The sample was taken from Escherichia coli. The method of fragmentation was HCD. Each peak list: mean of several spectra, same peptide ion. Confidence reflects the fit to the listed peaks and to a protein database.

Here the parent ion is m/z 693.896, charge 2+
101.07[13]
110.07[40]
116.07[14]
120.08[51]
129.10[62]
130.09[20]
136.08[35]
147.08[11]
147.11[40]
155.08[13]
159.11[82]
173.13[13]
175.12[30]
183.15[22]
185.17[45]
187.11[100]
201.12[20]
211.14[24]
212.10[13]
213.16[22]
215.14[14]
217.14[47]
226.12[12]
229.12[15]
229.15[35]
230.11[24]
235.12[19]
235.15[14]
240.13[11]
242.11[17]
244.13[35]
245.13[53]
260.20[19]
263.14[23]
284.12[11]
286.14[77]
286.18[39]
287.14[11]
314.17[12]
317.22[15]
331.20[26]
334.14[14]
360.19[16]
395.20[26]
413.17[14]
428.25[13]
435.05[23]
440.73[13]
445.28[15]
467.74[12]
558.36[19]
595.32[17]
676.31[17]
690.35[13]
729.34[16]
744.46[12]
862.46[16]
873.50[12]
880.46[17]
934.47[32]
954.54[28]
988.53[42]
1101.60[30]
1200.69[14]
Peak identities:
101.07 Q immonium
129.10 y1-H2O+
130.09 y1-NH3+
147.11 y1+
159.11 a2+
187.11 b2+
260.20 y2+
286.18 b3+
317.22 y3+
428.25 y4-NH3+
445.28 y4+
558.36 y5+
744.46 y7+
873.50 y8+
988.53 y9+
1200.69 y11+
Candidates: {"SVVIDESVIQGIK": "99%"}
Modifications: none
Molecular formula: C61H107N15O21
Calculated monoisotopic mass: 1385.7766 Da
Intensity explained: 32%
From protein: Acetate kinase (ackA, P0A6A3)
Location: 102-114
Species: Escherichia coli